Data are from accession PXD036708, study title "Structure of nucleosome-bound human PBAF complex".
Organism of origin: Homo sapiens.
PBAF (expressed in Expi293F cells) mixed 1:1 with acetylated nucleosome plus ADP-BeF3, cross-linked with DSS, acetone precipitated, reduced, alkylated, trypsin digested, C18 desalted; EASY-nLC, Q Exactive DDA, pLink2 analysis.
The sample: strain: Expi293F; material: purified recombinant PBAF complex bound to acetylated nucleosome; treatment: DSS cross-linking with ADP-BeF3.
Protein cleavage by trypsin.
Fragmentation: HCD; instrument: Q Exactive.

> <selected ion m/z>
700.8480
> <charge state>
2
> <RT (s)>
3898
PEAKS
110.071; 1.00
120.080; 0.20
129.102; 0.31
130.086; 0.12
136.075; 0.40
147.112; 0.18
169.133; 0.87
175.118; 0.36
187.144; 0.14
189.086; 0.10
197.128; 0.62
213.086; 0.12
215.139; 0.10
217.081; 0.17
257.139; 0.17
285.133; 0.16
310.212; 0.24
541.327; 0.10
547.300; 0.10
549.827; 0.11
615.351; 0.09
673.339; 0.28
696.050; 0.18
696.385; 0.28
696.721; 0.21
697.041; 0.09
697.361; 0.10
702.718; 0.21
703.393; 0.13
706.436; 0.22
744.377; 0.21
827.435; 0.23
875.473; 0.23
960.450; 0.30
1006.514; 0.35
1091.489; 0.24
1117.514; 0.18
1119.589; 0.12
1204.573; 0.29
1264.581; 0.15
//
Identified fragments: y1 = 175.118 | y5 = 673.339 | y6 = 744.377 | y8 = 960.450 | y9 = 1091.489 | y10 = 1204.573 | b2 = 197.128 | b3 = 310.212 | a2 = 169.133
Candidate: PVLMSEAPWNTR [99%]
Modified residues: none
Formula: C62H97N17O18S
Calculated mass: 1399.6918 Da
Backbone bonds with an ion: 6 of 11
Neutral mass: 1399.681 Da
Termini: one end was not made by the enzyme
Order not fixed by the main ion series: P1-V2, S5-E6, P8-T11